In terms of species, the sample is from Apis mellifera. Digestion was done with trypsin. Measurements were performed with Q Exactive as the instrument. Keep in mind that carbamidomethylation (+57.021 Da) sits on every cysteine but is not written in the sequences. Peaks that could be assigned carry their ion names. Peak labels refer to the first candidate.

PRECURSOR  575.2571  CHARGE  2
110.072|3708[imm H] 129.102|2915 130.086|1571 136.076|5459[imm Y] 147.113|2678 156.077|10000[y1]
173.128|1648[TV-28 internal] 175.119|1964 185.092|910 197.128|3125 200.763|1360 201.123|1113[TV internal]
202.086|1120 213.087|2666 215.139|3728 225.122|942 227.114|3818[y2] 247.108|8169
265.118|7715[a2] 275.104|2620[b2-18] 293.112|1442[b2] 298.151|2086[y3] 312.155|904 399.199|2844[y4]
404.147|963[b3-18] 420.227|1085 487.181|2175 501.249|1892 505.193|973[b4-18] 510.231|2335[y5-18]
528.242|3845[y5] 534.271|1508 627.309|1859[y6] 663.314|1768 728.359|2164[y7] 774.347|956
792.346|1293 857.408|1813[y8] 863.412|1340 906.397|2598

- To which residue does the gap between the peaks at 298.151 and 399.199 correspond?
  Gap of 101.048 observed, consistent with residue mass 101.048 for threonine (T).

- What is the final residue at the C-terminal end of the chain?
  H (histidine).

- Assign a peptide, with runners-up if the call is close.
  EYETVETAAH [secure, 99%]
Another precursor seems to contribute: ELNEENCLK/2 at m/z 574.77, with 147.11 (y1), 420.23 (y3), 534.27 (y4), 663.31 (y5), 906.40 (y7)